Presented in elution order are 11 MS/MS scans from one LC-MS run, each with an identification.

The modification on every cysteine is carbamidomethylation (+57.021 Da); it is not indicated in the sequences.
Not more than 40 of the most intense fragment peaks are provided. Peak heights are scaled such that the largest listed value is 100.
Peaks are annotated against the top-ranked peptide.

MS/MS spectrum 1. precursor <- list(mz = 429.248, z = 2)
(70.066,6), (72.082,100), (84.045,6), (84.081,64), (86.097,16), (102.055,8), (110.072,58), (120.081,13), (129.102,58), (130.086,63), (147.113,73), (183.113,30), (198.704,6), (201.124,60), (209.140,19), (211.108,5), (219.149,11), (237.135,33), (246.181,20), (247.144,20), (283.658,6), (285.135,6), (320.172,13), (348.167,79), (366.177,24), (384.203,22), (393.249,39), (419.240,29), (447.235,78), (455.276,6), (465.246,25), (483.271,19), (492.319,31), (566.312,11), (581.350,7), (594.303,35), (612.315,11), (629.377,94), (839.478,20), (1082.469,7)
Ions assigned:
m/z 72.082: Imm-V
m/z 629.377: y5
m/z 348.167: b3-H2O
m/z 447.235: b4-H2O
m/z 147.113: y1
m/z 84.081: Imm-K-NH3
m/z 130.086: y1-NH3
m/z 201.124: a2
m/z 110.072: Imm-H
m/z 129.102: y1-H2O
m/z 393.249: y3
m/z 594.303: b5-H2O
m/z 237.135: int. VH
m/z 492.319: y4
m/z 465.246: b4
m/z 366.177: b3
m/z 384.203: int. HVF
m/z 246.181: y2
m/z 247.144: int. VF
m/z 483.271: int. VHVF
m/z 209.140: int. VH-CO
m/z 120.081: Imm-F
m/z 612.315: b5
m/z 219.149: int. VF-CO
m/z 102.055: a1
m/z 84.045: Imm-E-H2O
m/z 211.108: b2-H2O
Candidate sequences:
1. EVHVFVK, probability 0.99
Formula: C41H64N10O10 | Bond coverage: 5 of 6

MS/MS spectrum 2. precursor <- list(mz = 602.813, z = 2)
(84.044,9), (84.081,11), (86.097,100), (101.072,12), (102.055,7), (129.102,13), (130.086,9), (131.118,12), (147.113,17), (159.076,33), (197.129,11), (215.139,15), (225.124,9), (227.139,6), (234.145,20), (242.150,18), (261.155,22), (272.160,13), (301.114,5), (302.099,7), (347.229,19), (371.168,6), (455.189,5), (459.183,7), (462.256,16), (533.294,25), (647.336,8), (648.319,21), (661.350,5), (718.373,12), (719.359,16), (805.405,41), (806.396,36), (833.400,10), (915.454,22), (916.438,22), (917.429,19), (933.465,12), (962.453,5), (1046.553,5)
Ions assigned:
m/z 86.097: Imm-L/I
m/z 805.405: y8
m/z 159.076: b2
m/z 533.294: y5
m/z 916.438: y9-NH3
m/z 915.454: y9-H2O
m/z 234.145: y2
m/z 347.229: y3
m/z 242.150: int. LQ
m/z 147.113: y1
m/z 462.256: y4
m/z 272.160: b3
m/z 129.102: y1-H2O
m/z 101.072: Imm-Q
m/z 933.465: y9
m/z 718.373: y7
m/z 84.081: Imm-K-NH3
m/z 130.086: y1-NH3
m/z 84.044: Imm-Q-NH3
m/z 647.336: y6
m/z 1046.553: y10
m/z 301.114: int. NAD
Candidate sequences:
1. SALQSANADLSK, probability 0.99
Formula: C49H85N15O20 | Bond coverage: 10 of 11

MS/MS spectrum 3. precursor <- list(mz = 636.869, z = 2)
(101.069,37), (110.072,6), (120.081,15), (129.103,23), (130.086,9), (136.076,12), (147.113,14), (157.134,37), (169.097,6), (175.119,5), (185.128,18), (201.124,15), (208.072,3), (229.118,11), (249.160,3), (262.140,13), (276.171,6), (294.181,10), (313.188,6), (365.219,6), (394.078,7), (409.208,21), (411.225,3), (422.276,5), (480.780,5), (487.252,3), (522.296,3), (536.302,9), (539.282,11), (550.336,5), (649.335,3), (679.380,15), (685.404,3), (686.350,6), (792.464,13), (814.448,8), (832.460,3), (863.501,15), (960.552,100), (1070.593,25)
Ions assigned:
m/z 960.552: y8
m/z 157.134: a2
m/z 1070.593: y9-H2O
m/z 129.103: y1-H2O
m/z 185.128: b2
m/z 863.501: y7
m/z 120.081: Imm-F
m/z 679.380: y5
m/z 147.113: y1
m/z 792.464: y6
m/z 539.282: int. PALEQ
m/z 536.302: y9-NH3++
m/z 130.086: y1-NH3
m/z 686.350: int. PALEQF
m/z 276.171: int. FK
m/z 313.188: b3
m/z 169.097: int. PA
m/z 550.336: y4
m/z 480.780: y8++
m/z 422.276: y3
m/z 411.225: int. PALE
Candidate sequences:
1. AIQPALEQFKK, probability 0.95
Formula: C59H97N15O16 | Bond coverage: 8 of 10 | Source protein: Glutamate racemase (murI, A0A0B7GWP5)

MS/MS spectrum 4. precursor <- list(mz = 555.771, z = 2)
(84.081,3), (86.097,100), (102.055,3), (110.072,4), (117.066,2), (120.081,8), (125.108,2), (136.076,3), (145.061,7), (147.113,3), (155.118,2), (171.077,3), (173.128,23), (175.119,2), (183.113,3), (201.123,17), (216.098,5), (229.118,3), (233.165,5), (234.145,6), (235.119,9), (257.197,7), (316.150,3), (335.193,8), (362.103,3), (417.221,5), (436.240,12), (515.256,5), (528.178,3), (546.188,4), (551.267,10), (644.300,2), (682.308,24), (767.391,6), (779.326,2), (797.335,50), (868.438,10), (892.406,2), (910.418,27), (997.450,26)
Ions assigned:
m/z 86.097: Imm-L/I
m/z 797.335: y7
m/z 910.418: y8
m/z 997.450: y9
m/z 682.308: y6
m/z 173.128: a2
m/z 201.123: b2
m/z 436.240: y4
m/z 551.267: y5
m/z 335.193: y3
m/z 234.145: y2
m/z 316.150: int. SID
m/z 362.103: int. DMD
m/z 84.081: Imm-K-NH3
m/z 229.118: int. ID
m/z 183.113: b2-H2O
m/z 147.113: y1
m/z 779.326: y7-H2O
m/z 892.406: y8-H2O
Candidate sequences:
1. LSIDMDTTSK, probability 0.99
Formula: C45H79N11O19S | Bond coverage: 9 of 9 | Source protein: Methyl-accepting chemotaxis protein (FUT82_16140, A0A0B7GWI5)

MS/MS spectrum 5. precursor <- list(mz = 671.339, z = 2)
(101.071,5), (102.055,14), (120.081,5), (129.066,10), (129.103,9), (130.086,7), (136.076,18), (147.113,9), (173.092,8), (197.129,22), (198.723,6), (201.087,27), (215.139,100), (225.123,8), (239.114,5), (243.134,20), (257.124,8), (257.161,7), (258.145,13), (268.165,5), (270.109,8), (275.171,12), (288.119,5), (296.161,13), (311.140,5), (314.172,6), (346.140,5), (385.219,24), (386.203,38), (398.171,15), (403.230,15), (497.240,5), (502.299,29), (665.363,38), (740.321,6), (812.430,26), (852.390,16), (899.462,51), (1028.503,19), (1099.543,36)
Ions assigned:
m/z 215.139: a2
m/z 899.462: y7
m/z 386.203: y3-NH3
m/z 665.363: y5
m/z 1099.543: y9
m/z 502.299: y4
m/z 201.087: int. AE
m/z 812.430: y6
m/z 385.219: y3-H2O
m/z 243.134: b2
m/z 1028.503: y8
m/z 136.076: Imm-Y
m/z 403.230: y3
m/z 398.171: int. SFY
m/z 102.055: a1
m/z 258.145: y2-NH3
m/z 296.161: b3-H2O
m/z 275.171: y2
m/z 129.103: y1-H2O
m/z 147.113: y1
m/z 270.109: int. AES-H2O
m/z 173.092: int. AE-CO
m/z 225.123: b2-H2O
m/z 257.124: int. QQ
m/z 130.086: y1-NH3
m/z 257.161: y2-H2O
m/z 314.172: b3
m/z 288.119: int. AES
m/z 101.071: Imm-Q
m/z 497.240: int. SFYV
m/z 311.140: int. FY
m/z 120.081: Imm-F
Candidate sequences:
1. EIAESFYVQQK, probability 0.99
Formula: C61H92N14O20 | Bond coverage: 9 of 10 | Source protein: Pseudouridine-5'-phosphate glycosidase (yeiN, A0A0B7GQT0)

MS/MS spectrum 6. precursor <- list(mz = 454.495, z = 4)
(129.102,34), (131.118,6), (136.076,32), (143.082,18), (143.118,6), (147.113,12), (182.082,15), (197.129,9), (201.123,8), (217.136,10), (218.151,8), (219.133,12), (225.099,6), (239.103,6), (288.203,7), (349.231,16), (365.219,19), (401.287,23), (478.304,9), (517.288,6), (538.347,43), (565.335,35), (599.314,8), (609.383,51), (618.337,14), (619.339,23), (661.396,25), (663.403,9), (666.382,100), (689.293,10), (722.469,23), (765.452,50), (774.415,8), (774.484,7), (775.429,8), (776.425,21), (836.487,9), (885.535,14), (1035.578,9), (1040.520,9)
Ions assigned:
m/z 609.383: y5
m/z 538.347: y4
m/z 136.076: Imm-Y
m/z 401.287: y3
m/z 722.469: y6
m/z 885.535: y7
m/z 288.203: y2
Candidate sequences:
1. IQDGMKEQYLAHIIR, probability 0.90
Formula: C80H131N23O23S | Bond coverage: 6 of 14
Further peaks fit a co-eluting peptide: AAVTSLFAK [z=2] - b2 143.082, y1 147.113, y2 218.151, y3 365.219, y4 478.304, y5 565.335, y6 666.382, y7 765.452, y8 836.487

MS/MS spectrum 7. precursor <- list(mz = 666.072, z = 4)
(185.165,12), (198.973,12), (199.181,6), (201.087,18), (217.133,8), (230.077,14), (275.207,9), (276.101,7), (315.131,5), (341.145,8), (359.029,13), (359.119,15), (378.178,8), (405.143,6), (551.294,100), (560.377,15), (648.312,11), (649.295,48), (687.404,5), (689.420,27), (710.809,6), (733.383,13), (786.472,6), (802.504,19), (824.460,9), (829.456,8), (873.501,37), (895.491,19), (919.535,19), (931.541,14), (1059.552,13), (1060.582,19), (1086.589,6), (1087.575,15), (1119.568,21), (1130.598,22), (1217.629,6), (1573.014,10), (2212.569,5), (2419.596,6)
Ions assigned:
m/z 689.420: y6
m/z 1060.582: y9
m/z 802.504: y7
m/z 560.377: y5
m/z 931.541: y8
m/z 275.207: y2
m/z 341.145: b3-CH4SO
m/z 276.101: b2
m/z 405.143: b3
Candidate sequences:
1. M[+15.9949]QEFEEGVHNPTSVEELETAIKK, probability 0.90
Formula: C114H181N29O42S | Bond coverage: 8 of 22 | Source protein: Tetratricopeptide repeat protein (FUT82_06530, A0A0B7GV15)

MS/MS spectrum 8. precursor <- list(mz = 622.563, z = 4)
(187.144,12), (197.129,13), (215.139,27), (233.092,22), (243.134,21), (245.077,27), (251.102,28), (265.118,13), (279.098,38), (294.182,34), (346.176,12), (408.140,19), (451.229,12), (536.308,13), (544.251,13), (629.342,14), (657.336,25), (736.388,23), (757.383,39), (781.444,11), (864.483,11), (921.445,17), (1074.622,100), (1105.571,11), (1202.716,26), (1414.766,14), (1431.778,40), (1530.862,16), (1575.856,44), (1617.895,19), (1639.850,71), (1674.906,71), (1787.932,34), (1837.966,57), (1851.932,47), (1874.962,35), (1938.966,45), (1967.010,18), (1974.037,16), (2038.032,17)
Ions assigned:
m/z 1074.622: y9
m/z 1674.906: y15
m/z 1837.966: y16
m/z 1431.778: y12
m/z 279.098: b2
m/z 294.182: y2
m/z 251.102: a2
m/z 215.139: int. EL-CO
m/z 245.077: int. DE
m/z 1202.716: y10
m/z 736.388: y6
m/z 243.134: int. EL
m/z 1617.895: y14
m/z 408.140: b3
m/z 1967.010: y17
m/z 1530.862: y13
m/z 1414.766: y12-NH3
m/z 536.308: y4
m/z 864.483: y7
Candidate sequences:
1. YDELEYGSVNDKPLKAELEFK, probability 0.99
Formula: C113H171N25O38 | Bond coverage: 14 of 20 | Source protein: ABC transporter ATP-binding protein (FUT82_14270, A0A0B7GV16)

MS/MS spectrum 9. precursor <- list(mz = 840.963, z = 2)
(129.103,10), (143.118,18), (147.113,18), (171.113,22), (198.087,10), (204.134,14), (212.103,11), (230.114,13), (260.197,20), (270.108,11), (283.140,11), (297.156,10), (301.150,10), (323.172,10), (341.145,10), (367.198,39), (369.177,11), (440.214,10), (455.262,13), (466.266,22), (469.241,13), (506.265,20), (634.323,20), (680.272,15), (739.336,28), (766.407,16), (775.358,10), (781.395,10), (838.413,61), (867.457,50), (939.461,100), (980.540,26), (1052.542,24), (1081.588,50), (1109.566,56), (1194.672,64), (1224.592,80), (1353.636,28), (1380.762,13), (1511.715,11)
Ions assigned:
m/z 1194.672: y11
m/z 867.457: y8
m/z 1081.588: y10
m/z 367.198: y3
m/z 980.540: y9
m/z 466.266: y4
m/z 147.113: y1
m/z 766.407: y7
m/z 204.134: y2
m/z 1380.762: y13
m/z 469.241: b5-H2O
m/z 283.140: b3-H2O
m/z 129.103: y1-H2O
m/z 301.150: b3
Candidate sequences:
1. ATQSVLTITSNVVYGK, probability 0.99
Formula: C74H125N19O25 | Bond coverage: 10 of 15 | Source protein: Formate acetyltransferase (pflB, A0AAE6IX37)

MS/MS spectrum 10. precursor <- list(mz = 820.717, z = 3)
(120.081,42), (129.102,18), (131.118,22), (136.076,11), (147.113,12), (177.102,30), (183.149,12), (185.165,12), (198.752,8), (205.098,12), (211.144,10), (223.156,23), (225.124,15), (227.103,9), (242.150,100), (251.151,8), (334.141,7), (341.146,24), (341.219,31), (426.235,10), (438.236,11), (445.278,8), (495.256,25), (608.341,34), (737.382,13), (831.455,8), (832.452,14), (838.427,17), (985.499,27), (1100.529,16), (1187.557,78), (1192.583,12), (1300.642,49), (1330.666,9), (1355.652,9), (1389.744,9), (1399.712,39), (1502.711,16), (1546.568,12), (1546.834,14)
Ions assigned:
m/z 120.081: Imm-F
m/z 177.102: a2
m/z 341.146: int. NPE
m/z 129.102: y1-H2O
m/z 1502.711: y12
m/z 1192.583: y10
m/z 147.113: y1
m/z 205.098: b2
m/z 136.076: Imm-Y
m/z 1355.652: y11
m/z 831.455: y7
m/z 445.278: y4
m/z 334.141: b3
Candidate sequences:
1. GFEGNPENIFYTEMKEELGQK, probability 0.90
Formula: C109H162N26O37S | Bond coverage: 8 of 20
Further peaks fit a co-eluting peptide: LQVISDFTELGSGFK [z=2] - b2 242.150, b3 341.219, y4 438.236, y5 495.256, y6 608.341, y7 737.382, y8 838.427, y9 985.499, y10 1100.529, y11 1187.557, y12 1300.642, y13 1399.712

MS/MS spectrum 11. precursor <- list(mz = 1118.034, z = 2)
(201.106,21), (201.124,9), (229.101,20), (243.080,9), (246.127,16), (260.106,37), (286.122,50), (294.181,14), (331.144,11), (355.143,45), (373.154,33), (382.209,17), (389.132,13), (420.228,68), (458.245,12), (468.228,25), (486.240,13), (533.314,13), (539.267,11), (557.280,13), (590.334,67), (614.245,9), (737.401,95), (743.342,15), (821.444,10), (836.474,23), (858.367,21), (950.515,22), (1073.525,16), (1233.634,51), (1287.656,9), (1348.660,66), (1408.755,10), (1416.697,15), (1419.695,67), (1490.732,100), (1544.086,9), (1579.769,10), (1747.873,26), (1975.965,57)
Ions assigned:
m/z 1490.732: y14
m/z 737.401: y6
m/z 420.228: y3
m/z 1419.695: y13
m/z 590.334: y5
m/z 1348.660: y12
m/z 1975.965: y19
m/z 1233.634: y11
m/z 286.122: int. PMG
m/z 260.106: b2
m/z 373.154: int. PMGS
m/z 1747.873: y17
m/z 836.474: y7
m/z 950.515: y8
m/z 201.106: int. PM-CO
m/z 229.101: int. PM
m/z 382.209: int. PANV
m/z 533.314: y4
m/z 557.280: int. PMGSIA
m/z 389.132: int. CPM
m/z 486.240: int. PMGSI
m/z 331.144: int. GIC
m/z 201.124: int. SI
m/z 614.245: b6-H2O
Candidate sequences:
1. VCPMGSIAADDPANVFGICIK, probability 0.99
Formula: C96H155N25O30S3 | Bond coverage: 12 of 20

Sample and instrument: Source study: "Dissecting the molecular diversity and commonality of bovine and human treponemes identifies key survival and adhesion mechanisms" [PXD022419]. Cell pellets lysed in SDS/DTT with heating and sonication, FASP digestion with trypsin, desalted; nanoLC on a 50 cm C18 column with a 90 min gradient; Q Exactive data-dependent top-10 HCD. Sample details: organism: Treponema phagedenis; material: cell pellet. The protein sample was treated with trypsin for digestion. The instrument was Q Exactive.